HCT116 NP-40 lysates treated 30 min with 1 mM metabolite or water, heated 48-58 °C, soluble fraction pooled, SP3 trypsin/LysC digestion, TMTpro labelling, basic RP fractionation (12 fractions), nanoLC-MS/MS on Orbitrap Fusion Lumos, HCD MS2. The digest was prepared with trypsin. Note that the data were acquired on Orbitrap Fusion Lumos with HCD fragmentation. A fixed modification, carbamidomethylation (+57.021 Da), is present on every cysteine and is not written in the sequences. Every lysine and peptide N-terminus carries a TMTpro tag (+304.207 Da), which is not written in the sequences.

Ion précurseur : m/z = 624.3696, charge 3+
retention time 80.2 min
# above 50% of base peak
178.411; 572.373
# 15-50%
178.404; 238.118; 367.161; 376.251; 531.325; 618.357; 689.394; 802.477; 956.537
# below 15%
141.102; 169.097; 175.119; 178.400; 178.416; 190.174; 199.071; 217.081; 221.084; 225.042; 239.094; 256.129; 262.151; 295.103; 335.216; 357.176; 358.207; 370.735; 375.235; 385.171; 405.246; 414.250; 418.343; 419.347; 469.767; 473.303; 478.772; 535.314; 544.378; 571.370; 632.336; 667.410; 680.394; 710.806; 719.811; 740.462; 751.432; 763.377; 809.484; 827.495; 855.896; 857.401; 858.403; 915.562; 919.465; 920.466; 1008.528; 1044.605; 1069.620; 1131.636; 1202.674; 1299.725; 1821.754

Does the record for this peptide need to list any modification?
No.

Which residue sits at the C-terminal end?
Arginine, symbol R.

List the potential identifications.
APVPASELLASGVLSR, 0.99

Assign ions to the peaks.
y1 175.119, y2 262.151, y3 375.235, y5 531.325, y6 618.357, y7 689.394, y8 802.477, y9 915.562, y10 1044.605, y11 1131.636, y12 1202.674, y13 1299.725, b1 376.251, b2 473.303, b3 572.373, b5 740.462, b6 827.495, b7 956.537, b8 1069.620, y3-NH3 358.207, b6-H2O 809.484, a3 544.378, internal PA-CO 141.102, internal PA 169.097, internal SE-H2O 199.071, internal SE 217.081, internal PAS-H2O 238.118, internal PAS 256.129, internal PASE 385.171

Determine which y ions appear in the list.
y1, y2, y3, y5, y6, y7, y8, y9, y10, y11, y12 and y13.

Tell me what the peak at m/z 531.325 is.
m/z 531.325 corresponds to y5, i.e. the last 5 residues (GVLSR), charge 1+.

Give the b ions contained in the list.
b1, b2, b3, b5, b6, b7 and b8.

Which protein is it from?
Plectin (PLEC, Q15149), residues 3447 to 3462.